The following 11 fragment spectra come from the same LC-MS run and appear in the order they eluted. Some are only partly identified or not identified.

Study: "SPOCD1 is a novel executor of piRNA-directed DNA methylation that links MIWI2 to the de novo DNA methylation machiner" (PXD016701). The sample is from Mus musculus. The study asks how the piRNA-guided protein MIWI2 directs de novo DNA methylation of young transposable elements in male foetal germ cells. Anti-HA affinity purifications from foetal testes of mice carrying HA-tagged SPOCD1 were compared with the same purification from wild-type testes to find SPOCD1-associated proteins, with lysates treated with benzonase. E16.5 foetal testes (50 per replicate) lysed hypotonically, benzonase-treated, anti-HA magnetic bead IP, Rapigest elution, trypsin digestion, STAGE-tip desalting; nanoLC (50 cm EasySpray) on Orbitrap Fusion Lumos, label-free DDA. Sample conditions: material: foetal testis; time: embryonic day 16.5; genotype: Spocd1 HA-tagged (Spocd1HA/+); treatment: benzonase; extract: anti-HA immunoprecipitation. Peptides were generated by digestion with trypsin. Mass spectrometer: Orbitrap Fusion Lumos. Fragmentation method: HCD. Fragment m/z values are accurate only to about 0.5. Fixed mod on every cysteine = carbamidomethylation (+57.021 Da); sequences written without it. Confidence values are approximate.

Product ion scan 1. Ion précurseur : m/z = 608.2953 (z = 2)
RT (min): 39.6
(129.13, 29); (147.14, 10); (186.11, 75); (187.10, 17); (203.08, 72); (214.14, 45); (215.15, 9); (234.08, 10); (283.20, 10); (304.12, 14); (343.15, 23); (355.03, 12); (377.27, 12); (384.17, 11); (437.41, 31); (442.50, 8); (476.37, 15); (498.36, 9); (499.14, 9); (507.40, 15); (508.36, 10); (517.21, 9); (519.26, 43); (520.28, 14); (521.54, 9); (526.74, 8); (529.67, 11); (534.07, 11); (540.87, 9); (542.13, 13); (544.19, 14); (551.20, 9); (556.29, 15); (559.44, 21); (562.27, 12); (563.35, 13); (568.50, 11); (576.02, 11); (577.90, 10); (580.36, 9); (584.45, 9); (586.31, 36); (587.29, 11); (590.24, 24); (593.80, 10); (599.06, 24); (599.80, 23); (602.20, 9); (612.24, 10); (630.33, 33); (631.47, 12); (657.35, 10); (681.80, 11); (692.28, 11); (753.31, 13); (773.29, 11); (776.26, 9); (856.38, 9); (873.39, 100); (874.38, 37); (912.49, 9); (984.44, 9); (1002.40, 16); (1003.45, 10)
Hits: {"NVEPEQPSTSK": 0.95}
Modified residues: none
Elemental formula: C50H82N14O21
Calculated monoisotopic mass: 1214.5779 Da
Precursor error: -1.5 ppm
Taxon: Mus musculus
Identified fragments: 147.14 [y1], 234.08 [y2], 519.26 [y5], 873.39 [y8], 437.41 [y8++], 1002.40 [y9], 214.14 [b2], 343.15 [b3], 129.13 [y1-H2O], 630.33 [y6-NH3], 856.38 [y8-NH3], 984.44 [y9-H2O], 551.20 [b5-H2O], 186.11 [a2], 776.26 [y7 or b7-H2O], 520.28 [y5 13C], 631.47 [y6-NH3 13C], 874.38 [y8 13C], 1003.45 [y9 13C]

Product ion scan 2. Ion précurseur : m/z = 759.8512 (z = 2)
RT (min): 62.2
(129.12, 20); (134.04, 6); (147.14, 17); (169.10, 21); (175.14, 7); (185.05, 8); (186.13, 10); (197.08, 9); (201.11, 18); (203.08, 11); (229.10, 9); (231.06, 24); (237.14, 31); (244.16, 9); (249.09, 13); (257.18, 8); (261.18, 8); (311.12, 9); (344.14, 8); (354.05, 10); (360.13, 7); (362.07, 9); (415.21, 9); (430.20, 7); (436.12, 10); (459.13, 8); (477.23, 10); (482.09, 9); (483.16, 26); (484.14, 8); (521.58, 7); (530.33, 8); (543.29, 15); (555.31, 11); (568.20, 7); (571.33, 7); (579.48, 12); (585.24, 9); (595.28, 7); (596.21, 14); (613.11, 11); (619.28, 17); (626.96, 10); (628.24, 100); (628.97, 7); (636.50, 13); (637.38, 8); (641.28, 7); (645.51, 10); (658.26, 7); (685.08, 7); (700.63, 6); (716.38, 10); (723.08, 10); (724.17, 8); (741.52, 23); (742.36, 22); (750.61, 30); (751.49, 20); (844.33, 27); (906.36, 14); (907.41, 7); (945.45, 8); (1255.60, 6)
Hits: {"QGANEIKTEALDDD": 0.85}
Modified residues: none
Elemental formula: C61H99N17O28
Calculated monoisotopic mass: 1517.6845 Da
Precursor error: +2.2 ppm
Taxon: Mus musculus
Identified fragments: 134.04 [y1], 249.09 [y2], 477.23 [y4], 906.36 [y8], 186.13 [b2], 257.18 [b3], 613.11 [b6], 741.52 [b7], 231.06 [y2-H2O], 459.13 [y4-H2O], 530.33 [y5-H2O], 169.10 [b2-NH3], 354.05 [b4-NH3], 482.09 [b5-H2O], 483.16 [b5-NH3], 595.28 [b6-H2O], 596.21 [b6-NH3], 229.10 [a3], 585.24 [a6], 484.14 [b5-NH3 13C], 907.41 [y8 13C]

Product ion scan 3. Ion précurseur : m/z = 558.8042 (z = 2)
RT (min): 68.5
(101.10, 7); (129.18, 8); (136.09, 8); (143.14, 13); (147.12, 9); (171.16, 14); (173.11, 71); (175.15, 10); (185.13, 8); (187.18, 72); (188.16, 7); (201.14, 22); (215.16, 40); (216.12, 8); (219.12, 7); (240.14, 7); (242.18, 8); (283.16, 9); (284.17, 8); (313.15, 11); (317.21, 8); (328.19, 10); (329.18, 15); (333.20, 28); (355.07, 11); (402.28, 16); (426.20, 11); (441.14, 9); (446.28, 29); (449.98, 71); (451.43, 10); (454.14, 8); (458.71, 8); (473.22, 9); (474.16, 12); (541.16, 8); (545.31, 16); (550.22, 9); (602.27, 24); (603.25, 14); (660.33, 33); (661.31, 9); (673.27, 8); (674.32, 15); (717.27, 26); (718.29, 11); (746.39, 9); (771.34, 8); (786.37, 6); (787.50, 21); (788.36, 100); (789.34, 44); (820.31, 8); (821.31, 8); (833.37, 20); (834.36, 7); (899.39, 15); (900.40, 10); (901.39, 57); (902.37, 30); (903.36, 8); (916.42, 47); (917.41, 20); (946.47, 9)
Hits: no peptide assigned

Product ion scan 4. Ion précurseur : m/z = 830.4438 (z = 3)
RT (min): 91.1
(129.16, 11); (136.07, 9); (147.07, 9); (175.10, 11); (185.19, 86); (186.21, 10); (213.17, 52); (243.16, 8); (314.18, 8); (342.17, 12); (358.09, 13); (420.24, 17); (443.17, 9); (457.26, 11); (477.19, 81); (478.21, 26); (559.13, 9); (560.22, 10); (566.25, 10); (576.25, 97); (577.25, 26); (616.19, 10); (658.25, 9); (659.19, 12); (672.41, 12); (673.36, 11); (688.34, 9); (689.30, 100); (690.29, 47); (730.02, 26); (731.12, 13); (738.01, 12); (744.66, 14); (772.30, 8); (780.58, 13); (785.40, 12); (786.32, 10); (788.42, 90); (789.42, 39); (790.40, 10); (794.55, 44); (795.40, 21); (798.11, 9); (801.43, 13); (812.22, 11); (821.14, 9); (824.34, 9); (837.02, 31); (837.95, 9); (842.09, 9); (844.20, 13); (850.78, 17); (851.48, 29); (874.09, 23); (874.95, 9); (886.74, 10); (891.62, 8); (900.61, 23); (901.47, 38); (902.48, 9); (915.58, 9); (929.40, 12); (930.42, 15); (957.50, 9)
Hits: no reliable match

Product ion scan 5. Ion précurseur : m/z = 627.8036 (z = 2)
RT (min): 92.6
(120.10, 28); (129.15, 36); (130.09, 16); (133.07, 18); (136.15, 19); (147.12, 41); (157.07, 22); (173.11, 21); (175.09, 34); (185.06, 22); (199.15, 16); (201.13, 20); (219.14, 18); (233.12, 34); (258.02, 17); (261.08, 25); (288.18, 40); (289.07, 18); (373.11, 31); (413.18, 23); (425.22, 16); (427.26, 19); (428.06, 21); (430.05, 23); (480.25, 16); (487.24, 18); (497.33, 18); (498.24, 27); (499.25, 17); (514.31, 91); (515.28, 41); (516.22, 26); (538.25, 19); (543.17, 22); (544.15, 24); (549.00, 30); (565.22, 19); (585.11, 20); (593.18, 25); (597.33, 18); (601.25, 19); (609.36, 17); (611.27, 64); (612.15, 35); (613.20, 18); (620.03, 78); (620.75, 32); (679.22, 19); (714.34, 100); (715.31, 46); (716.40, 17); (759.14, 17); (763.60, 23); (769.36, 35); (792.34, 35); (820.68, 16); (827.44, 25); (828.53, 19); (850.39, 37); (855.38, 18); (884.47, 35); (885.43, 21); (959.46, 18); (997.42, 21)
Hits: no peptide assigned

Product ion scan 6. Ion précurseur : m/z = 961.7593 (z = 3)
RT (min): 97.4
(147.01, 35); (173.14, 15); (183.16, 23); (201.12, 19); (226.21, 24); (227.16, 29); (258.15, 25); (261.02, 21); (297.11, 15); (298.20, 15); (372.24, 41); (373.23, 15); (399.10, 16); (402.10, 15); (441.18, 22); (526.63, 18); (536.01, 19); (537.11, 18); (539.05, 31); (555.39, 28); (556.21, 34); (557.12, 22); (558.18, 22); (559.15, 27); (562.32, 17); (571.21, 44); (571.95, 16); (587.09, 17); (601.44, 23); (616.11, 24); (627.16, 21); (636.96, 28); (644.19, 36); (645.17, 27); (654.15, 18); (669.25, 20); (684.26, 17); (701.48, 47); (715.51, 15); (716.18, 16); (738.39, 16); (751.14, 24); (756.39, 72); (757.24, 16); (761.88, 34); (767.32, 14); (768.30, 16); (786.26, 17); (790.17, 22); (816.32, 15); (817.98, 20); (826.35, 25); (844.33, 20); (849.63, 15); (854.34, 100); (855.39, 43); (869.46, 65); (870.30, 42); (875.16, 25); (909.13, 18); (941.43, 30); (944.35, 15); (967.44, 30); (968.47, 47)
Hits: unknown

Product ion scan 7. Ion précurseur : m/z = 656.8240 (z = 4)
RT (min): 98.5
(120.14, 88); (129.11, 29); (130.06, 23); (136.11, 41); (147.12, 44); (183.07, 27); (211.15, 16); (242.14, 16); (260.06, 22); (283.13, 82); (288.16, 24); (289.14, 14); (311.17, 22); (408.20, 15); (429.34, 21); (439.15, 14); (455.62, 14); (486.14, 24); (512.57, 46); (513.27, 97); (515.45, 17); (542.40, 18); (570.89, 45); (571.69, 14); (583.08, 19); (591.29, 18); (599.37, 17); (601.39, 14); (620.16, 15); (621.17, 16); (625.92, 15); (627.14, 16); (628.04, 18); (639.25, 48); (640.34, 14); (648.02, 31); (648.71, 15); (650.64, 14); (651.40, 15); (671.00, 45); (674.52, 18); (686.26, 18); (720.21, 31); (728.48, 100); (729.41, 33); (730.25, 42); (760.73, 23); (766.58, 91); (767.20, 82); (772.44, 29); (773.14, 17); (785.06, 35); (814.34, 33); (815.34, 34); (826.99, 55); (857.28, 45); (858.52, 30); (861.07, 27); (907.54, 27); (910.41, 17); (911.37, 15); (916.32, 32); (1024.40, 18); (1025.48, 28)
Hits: {"KMSHSTIPYYYLDNVIQYNFK": 0.80}
Identified fragments: 1025.48 [y8], 513.27 [y8++], 627.14 [y10++], 785.06 [b7], 686.26 [b11++], 857.28 [b14++], 147.12 [y1 or y2++], 570.89 [y4 or b5]

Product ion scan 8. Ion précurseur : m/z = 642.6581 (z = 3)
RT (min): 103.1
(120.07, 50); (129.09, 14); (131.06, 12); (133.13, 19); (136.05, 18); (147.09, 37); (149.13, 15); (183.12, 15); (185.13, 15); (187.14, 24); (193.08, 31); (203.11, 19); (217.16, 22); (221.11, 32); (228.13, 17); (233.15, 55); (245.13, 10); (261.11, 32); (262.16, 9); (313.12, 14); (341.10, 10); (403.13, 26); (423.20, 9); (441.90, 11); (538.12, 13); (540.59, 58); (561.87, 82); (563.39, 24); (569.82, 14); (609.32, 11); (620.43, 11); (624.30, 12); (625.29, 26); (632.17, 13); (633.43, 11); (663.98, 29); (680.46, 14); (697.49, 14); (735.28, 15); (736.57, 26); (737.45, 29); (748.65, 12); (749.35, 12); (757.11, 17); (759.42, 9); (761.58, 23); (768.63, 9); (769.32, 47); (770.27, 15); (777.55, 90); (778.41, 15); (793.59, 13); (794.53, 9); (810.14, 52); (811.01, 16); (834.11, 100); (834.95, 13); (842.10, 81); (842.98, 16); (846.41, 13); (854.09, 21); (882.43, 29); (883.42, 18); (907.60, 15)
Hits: {"GYSPQDIAVLFSTDREK": 0.80}
Identified fragments: 147.09 [y1], 735.28 [y6], 882.43 [y7], 441.90 [y7++], 697.49 [y12++], 761.58 [y13++], 810.14 [y14++], 540.59 [y14+++], 221.11 [b2], 129.09 [y1-H2O], 193.08 [a2], 203.11 [b2-H2O or b4++], 120.07 [F immonium], 136.05 [Y immonium], 883.42 [y7 13C]

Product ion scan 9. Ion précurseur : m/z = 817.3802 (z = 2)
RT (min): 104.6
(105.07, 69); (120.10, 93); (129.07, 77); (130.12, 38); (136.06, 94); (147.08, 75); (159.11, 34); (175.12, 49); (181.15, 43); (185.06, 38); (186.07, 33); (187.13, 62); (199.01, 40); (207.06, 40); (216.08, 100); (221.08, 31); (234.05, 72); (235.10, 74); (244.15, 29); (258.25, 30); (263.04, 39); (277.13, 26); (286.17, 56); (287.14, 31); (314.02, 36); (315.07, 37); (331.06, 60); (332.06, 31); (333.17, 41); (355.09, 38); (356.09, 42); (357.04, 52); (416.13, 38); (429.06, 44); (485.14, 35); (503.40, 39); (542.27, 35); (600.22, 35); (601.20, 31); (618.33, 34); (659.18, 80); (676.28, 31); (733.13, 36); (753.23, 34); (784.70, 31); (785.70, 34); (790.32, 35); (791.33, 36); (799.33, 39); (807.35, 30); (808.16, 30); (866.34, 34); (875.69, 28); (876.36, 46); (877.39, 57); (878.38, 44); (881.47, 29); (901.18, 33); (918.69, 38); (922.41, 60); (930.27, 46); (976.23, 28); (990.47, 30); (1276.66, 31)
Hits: no peptide assigned

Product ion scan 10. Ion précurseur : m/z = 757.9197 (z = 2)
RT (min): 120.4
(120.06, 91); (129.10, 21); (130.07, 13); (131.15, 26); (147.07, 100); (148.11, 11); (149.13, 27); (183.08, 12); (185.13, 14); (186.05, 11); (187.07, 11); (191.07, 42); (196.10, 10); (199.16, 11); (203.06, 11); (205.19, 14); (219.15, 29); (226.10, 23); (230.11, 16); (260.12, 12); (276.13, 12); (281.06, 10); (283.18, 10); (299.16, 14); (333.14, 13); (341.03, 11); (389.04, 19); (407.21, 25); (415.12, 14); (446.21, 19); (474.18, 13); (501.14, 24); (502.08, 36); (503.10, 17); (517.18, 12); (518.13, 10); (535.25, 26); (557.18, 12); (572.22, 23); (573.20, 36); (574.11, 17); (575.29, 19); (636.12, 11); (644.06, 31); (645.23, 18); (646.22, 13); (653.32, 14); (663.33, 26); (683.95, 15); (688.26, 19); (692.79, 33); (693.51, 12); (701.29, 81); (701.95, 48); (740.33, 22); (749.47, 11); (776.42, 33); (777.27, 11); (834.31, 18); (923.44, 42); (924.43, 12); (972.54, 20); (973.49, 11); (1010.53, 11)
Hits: {"IPQGFGNLLEGLTR": 0.80}
Identified fragments: 276.13 [y2], 389.04 [y3], 446.21 [y4], 575.29 [y5], 688.26 [y6], 972.54 [y9], 701.29 [y13++], 923.44 [b9-NH3], 183.08 [a2], 572.22 [a6], 120.06 [F immonium], 924.43 [b9-NH3 13C], 973.49 [y9 13C]

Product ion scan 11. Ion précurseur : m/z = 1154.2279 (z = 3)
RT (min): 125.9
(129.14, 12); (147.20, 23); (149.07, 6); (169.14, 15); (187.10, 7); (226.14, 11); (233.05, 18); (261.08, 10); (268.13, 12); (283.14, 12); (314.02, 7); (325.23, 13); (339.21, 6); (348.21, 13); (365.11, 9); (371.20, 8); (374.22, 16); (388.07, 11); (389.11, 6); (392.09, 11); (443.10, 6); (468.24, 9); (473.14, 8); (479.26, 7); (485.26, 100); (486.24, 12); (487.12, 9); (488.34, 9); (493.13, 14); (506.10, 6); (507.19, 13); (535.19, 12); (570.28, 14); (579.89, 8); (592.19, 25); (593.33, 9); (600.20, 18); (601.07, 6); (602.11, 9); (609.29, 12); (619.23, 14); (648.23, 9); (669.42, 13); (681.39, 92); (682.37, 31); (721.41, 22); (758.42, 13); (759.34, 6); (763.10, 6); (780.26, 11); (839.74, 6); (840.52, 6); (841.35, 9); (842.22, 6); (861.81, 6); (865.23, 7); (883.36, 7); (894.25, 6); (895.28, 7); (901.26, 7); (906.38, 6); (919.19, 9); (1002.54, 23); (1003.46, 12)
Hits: no reliable match